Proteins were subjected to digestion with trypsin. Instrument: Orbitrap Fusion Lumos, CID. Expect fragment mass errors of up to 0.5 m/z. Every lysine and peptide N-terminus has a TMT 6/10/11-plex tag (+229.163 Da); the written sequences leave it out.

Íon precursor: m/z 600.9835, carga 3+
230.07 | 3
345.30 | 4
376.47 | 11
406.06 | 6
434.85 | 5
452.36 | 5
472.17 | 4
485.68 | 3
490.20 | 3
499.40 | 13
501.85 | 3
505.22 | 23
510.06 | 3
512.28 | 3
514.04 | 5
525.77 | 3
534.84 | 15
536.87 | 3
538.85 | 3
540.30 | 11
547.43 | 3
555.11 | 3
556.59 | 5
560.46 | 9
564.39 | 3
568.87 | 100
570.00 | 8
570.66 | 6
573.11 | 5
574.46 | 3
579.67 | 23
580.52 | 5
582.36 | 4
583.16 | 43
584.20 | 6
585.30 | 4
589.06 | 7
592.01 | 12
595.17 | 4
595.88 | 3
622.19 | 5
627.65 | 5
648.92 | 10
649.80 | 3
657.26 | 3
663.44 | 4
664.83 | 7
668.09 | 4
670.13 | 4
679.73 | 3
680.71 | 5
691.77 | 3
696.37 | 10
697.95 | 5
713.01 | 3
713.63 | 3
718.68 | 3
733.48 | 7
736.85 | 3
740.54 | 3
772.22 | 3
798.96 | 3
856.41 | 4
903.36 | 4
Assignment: ESHLN(deam)GEAEVEK - 90%
PTMs: deamidation on N5; Elemental formula: C71[13C]8H127N17[15N]2O28; Calculated monoisotopic mass: 1799.9307 Da; Error: -1.1 ppm; Backbone bonds with an ion: 6 of 11; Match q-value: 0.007; Observed mass: 1799.929 Da; Stretches of unproven order: E1-H3, N5-E7, E9-V10
Ions assigned: 376.47 (y1), 499.40 (b7++), 505.22 (y2), 534.84 (b8++), 583.16 (b3), 584.20 (b3 13C), 648.92 (b10++), 696.37 (b4), 733.48 (y4)